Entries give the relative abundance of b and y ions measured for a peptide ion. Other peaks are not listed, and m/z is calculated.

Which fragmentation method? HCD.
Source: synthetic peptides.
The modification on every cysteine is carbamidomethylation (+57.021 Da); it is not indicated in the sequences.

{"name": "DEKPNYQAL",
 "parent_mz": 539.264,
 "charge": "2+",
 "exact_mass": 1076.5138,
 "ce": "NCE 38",
 "mzs": [132.102, 203.139, 245.077, 292.637, 331.198, 373.172, 374.169, 470.225, 473.717, 494.261, 584.267, 705.357, 747.331, 833.452, 875.389, 946.427],
 "intensities": [9999, 5732, 2423, 145, 180, 878, 1427, 335, 249, 110, 5795, 183, 2700, 666, 875, 234],
 "annotation": ["y1", "y2", "b2", "b5++", "y3", "b3", "b6++", "b4", "b8++", "y4", "b5", "y6", "b6", "y7", "b7", "b8"]}

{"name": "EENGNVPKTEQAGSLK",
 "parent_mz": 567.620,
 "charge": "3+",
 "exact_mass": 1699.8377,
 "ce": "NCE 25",
 "mzs": [147.113, 259.092, 260.197, 302.177, 347.229, 373.135, 404.250, 417.222, 475.287, 481.269, 529.796, 579.330, 603.346, 636.351, 643.268, 664.862, 721.884, 732.389, 786.405, 833.436, 961.531, 1058.584],
 "intensities": [142, 548, 51, 131, 34, 53, 542, 118, 861, 630, 9999, 2995, 872, 1113, 89, 2427, 3930, 274, 325, 591, 33, 336],
 "annotation": ["y1", "b2", "y2", "y6++", "y3", "b3", "y4", "y8++", "y5", "y9++", "y10++", "y11++", "y6", "y12++", "b6", "y13++", "y14++", "y7", "y15++", "y8", "y9", "y10"]}

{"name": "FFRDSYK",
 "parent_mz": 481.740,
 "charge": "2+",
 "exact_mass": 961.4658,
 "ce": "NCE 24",
 "mzs": [147.113, 295.144, 310.176, 327.156, 334.672, 397.208, 408.206, 408.687, 451.245, 512.235, 566.272, 653.304, 668.336, 815.405, 816.367],
 "intensities": [9999, 461, 1360, 167, 85, 7402, 1207, 80, 617, 503, 7768, 2204, 1014, 939, 9174],
 "annotation": ["y1", "b2", "y2", "b5++", "y5++", "y3", "y6++", "b6++", "b3", "y4", "b4", "b5", "y5", "y6", "b6"]}

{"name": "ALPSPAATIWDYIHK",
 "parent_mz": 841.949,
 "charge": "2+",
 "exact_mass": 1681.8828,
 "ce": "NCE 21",
 "mzs": [147.113, 185.128, 282.181, 284.172, 369.213, 397.256, 466.266, 537.303, 560.319, 608.340, 657.846, 675.346, 701.362, 709.388, 749.888, 768.896, 806.430, 822.472, 861.425, 974.509, 1008.551, 1075.557, 1123.578, 1146.594, 1217.631, 1286.642, 1314.684, 1399.726, 1401.716, 1498.769, 1536.785],
 "intensities": [81, 176, 87, 124, 295, 32, 20, 46, 138, 135, 1189, 94, 48, 62, 9999, 33, 116, 103, 286, 98, 34, 174, 55, 96, 57, 23, 627, 51, 117, 264, 51],
 "annotation": ["y1", "b2", "b3", "y2", "b4", "y3", "b5", "b6", "y4", "b7", "y11++", "y5", "y12++", "b8", "y13++", "b14++", "y14++", "b9", "y6", "y7", "b10", "y8", "b11", "y9", "y10", "b12", "y11", "b13", "y12", "y13", "b14"]}